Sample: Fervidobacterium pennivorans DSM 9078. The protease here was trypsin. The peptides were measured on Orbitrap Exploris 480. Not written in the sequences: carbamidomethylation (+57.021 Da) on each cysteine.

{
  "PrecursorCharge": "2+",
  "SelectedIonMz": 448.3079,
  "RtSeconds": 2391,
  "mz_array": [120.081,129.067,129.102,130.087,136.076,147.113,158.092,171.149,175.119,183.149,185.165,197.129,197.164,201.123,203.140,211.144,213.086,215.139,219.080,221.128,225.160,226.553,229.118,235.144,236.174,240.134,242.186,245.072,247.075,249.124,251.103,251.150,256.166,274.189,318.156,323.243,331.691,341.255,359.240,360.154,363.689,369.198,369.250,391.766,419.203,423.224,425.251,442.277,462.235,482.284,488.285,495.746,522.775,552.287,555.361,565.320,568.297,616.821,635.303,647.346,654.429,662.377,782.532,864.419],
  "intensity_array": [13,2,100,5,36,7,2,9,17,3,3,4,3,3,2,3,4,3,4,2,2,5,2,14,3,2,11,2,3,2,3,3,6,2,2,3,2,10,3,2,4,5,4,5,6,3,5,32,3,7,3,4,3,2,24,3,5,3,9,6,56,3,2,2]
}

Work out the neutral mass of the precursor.
The m/z less the proton mass (1.00728), all multiplied by 2, is 894.601 Da.

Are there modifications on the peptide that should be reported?
Nope.

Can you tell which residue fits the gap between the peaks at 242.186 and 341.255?
Here the gap is 99.069, a match for valine (V) with its residue mass of 99.068.

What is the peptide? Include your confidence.
LKVIPLGR
Certainty: 99%

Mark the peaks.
[(175.119, "y1 +R"), (442.277, "y4 +PLG"), (555.361, "y5 +I"), (654.429, "y6 +V"), (391.766, "y7^2 +K"), (242.186, "b2 +LK"), (341.255, "b3 +V"), (158.092, "y1-NH3"), (425.251, "y4-NH3"), (225.160, "b2-NH3"), (323.243, "b3-H2O")]

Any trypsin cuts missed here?
After K2; 1 in total.